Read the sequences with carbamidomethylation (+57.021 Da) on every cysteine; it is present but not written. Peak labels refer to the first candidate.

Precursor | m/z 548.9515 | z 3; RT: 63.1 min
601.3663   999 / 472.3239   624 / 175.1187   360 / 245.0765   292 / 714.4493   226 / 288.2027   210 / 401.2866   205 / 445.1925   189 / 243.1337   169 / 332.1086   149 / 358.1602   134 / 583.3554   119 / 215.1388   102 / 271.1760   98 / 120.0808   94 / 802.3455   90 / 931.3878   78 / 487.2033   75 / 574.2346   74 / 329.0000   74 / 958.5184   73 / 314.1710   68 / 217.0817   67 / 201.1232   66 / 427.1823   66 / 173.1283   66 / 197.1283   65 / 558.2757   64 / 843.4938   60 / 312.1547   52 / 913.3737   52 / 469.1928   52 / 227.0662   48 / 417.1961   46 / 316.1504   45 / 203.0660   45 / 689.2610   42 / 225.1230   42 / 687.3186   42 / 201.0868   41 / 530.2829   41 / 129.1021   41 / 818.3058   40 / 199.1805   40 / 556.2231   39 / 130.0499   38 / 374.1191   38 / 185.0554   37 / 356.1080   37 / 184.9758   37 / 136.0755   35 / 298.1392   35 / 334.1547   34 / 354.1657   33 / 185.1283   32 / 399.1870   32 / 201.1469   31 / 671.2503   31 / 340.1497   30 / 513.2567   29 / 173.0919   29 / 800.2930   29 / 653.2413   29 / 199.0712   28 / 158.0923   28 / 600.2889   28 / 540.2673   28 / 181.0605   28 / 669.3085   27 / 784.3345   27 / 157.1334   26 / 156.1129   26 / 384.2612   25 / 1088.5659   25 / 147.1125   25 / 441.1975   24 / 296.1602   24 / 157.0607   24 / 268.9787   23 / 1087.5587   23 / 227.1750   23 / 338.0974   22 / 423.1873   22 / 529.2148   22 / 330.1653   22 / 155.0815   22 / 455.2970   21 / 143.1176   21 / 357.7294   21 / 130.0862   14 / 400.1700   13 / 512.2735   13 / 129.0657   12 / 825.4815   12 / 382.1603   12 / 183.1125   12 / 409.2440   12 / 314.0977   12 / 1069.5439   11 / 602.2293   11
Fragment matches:
  175.1187 y1 +R
  288.2027 y2 +I
  401.2866 y3 +L
  201.1469 y3^2
  472.3239 y4 +A
  601.3663 y5 +E
  714.4493 y6 +I
  357.7294 y6^2
  843.4938 y7 +E
  958.5184 y8 +D
  1087.5587 y9 +E
  201.1232 b2 +LS
  316.1504 b3 +D
  445.1925 b4 +E
  558.2757 b5 +L
  687.3186 b6 +E
  802.3455 b7 +D
  931.3878 b8 +E
  158.0923 y1-NH3
  271.1760 y2-NH3
  384.2612 y3-NH3
  455.2970 y4-NH3
  583.3554 y5-H2O
  825.4815 y7-H2O
  1069.5439 y9-H2O
  183.1125 b2-H2O
  298.1392 b3-H2O
  427.1823 b4-H2O
  540.2673 b5-H2O
  669.3085 b6-H2O
  784.3345 b7-H2O
  913.3737 b8-H2O
  173.1283 a2
  417.1961 a4
  530.2829 a5
  157.1334 internal AL-CO
  173.0919 internal EA-CO
  185.0554 internal SD-H2O
  185.1283 internal AL
  199.1805 internal LI-CO
  201.0868 internal EA
  203.0660 internal SD
  215.1388 internal EL-CO
  217.0817 internal DE-CO
  225.1230 internal EL-H2O
  227.0662 internal DE-H2O
  227.1750 internal LI
  243.1337 internal EL
  245.0765 internal DE
  296.1602 internal IEA-H2O
  314.0977 internal SDE-H2O
  314.1710 internal IEA
  332.1086 internal SDE
  340.1497 internal DEL-H2O
  356.1080 internal EDE-H2O
  358.1602 internal DEL
  374.1191 internal EDE
  487.2033 internal DELE
  1088.5659 y9 13C
Candidates:
1. LSDELEDEIEALIR: secure, 99%
Modified residues: none
Molecular formula: C70H117N17O28
Calculated monoisotopic mass: 1643.8254 Da
Intensity explained: 81%
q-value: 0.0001
Source protein: Phosphoglucosamine mutase (glmM, C7G9K4)
Residues: 120-133
Organism: Roseburia intestinalis
Observed mass: 1643.833 Da
Order not shown by the fragments: L1-S2

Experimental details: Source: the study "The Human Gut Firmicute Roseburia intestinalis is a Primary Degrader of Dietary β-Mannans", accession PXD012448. Sample species: Roseburia intestinalis L1-82. Conditions of this sample: strain: L1-82; genome: PRJNA30005; medium: YCFA with 0.5% glucose; time: mid-exponential phase. The enzyme used for digestion was trypsin. For these measurements the instrument was Q Exactive and fragmentation was done by HCD.